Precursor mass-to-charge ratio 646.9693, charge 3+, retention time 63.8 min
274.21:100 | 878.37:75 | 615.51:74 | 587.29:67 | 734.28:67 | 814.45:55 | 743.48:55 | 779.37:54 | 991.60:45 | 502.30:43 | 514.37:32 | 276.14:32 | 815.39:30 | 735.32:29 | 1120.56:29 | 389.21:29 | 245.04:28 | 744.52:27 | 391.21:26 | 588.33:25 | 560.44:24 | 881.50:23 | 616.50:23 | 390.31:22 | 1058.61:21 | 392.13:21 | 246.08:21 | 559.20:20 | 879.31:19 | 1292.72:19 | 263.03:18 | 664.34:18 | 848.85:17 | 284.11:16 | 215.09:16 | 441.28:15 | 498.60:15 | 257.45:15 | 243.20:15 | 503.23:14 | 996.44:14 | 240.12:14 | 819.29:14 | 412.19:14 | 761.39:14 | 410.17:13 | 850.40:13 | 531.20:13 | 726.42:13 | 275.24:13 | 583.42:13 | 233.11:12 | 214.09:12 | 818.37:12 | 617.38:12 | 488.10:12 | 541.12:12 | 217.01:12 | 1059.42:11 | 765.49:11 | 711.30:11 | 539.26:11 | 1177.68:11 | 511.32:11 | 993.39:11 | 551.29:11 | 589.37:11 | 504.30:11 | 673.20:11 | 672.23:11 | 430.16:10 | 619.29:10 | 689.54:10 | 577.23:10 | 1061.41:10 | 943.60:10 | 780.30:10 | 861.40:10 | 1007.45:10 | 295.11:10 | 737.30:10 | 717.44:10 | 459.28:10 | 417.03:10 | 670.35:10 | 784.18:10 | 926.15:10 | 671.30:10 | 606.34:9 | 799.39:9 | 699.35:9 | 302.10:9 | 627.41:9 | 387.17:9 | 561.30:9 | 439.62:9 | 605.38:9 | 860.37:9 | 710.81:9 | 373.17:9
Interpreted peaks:
274.21	y2
389.21	y3
502.30	y4
615.51	y5
743.48	y6
814.45	y7
943.60	y8
1058.61	y9
276.14	b2
391.21	b3
587.29	b5
734.28	b6
996.44	b8
373.17	b3-H2O
726.42	y12++ or y6-NH3
503.23	y4 isotope
588.33	b5 isotope
616.50	y5 isotope
735.32	b6 isotope
744.52	y6 isotope
815.39	y7 isotope
1059.42	y9 isotope
Rank 1: M[Oxidation]QDPVFM[Oxidation]DEAQLIDVR - 0.99
Modified residues: oxidation on M1 and oxidation on M7
Elemental formula: C82H131N21O29S2
Calculated monoisotopic mass: 1937.8863 Da
Intensity explained: 40%
Backbone bonds with an ion: 12 of 15
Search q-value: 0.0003
Neutral mass: 1937.886 Da
Residues the ladder does not order: M1-Q2, P4-V5, V15-R16

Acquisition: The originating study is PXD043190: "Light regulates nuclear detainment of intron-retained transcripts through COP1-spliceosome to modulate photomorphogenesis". Species: Arabidopsis thaliana. Recorded for this sample: genotype: DCS5 overexpression (YFP tag); treatment: immunoprecipitation bait DCS5 (YFP tag). Digestion protease: trypsin. Instrument: Orbitrap Fusion, HCD. The fragment scans are low resolution (about ±0.5 m/z).